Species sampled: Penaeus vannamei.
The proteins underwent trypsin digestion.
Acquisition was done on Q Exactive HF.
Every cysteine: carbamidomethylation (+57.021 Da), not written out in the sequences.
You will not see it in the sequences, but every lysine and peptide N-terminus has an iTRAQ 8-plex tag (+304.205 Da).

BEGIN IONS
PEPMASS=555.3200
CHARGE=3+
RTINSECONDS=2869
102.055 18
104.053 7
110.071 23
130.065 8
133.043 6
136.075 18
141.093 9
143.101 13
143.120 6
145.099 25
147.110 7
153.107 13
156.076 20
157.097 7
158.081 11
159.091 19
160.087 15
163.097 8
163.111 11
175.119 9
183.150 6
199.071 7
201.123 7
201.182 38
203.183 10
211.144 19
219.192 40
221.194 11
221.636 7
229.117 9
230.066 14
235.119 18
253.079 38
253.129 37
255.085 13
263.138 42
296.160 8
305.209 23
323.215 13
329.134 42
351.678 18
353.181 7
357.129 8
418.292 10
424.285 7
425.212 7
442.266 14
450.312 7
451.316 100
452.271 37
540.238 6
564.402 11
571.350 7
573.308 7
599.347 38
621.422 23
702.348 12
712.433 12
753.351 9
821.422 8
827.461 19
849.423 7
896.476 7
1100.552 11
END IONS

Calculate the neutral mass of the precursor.
1662.938 Da, calculated as (m/z − 1.00728) × 3.

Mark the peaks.
102.055 (immonium E) | 424.285 (a1) | 451.316 (y1) | 564.402 (y2) | 571.350 (a2) | 599.347 (b2) | 621.422 (y3) | 712.433 (b3) | 827.461 (b4) | 896.476 (b5-H2O) | 1100.552 (b7)

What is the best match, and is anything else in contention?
{"FFLDSEGIK": 0.99}

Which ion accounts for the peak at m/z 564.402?
The peak at m/z 564.402 comes from y2, that is, the last 2 residues (IK), charge 1+.